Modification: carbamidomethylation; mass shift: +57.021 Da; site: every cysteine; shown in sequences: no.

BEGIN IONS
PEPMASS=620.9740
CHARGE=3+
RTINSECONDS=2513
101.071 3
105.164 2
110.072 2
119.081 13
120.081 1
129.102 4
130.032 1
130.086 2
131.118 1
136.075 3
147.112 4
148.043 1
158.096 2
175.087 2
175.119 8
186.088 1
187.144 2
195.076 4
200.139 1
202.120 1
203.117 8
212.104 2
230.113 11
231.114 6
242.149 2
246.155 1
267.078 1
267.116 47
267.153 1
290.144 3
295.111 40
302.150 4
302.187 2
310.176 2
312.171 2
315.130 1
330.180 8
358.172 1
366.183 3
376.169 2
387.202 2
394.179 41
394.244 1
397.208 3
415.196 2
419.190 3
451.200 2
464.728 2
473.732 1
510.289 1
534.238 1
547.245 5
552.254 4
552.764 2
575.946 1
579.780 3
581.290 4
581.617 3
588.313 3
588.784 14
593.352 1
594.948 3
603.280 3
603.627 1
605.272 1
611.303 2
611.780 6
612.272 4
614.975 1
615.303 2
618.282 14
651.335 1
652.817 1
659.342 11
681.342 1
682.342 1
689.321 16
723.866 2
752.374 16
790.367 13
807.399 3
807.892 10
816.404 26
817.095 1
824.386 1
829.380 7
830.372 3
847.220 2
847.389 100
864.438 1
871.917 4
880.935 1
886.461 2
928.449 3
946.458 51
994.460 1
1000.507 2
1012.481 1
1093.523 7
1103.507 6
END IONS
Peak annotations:
imm. Q 101.071
y_1-H2O 129.102
y_1-NH3 130.086
imm. Y 136.075
y_1 147.112
a_2 202.120
b_2-H2O 212.104
b_2 230.113
y_2 310.176
a_3 330.180
b_3 358.172
y_3 397.208
b_4 415.196
y_4 510.289
b_11-H2O²⁺ 603.280
precursor-H2O³⁺ 614.975
precursor-NH3³⁺ 615.303
y_11²⁺ 659.342
y_12²⁺ 723.866
y_13²⁺ 752.374
y_14-H2O²⁺ 807.399
y_14-NH3²⁺ 807.892
y_14²⁺ 816.404
y_7 864.438
y_15-NH3²⁺ 871.917
Putative peptide: TQQGEPERAPEQISYK - almost certain
Mods: none
Error: -0.6 ppm
Intensity explained: 20%
Bonds covered: 9 of 15
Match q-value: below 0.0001
Residues whose order the peaks leave open: T1-Q2, P6-A9, P10-Q12
Likely interfering peptide: M(+15.99)FVGTAAQEDR [z=2] - y_1 175.119, y_2 290.144, b_2 295.111, b_3 394.179, y_3 419.190, b_4 451.200, y_4 547.245, y_5 618.282, y_6 689.321, y_7 790.367, y_8 847.389, y_9 946.458, y_10 1093.523

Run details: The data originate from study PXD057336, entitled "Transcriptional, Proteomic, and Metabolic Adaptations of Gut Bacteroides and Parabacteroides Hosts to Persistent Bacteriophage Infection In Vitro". Protease for the digest: trypsin. The instrument was Orbitrap Exploris 480, and the fragmentation method was HCD.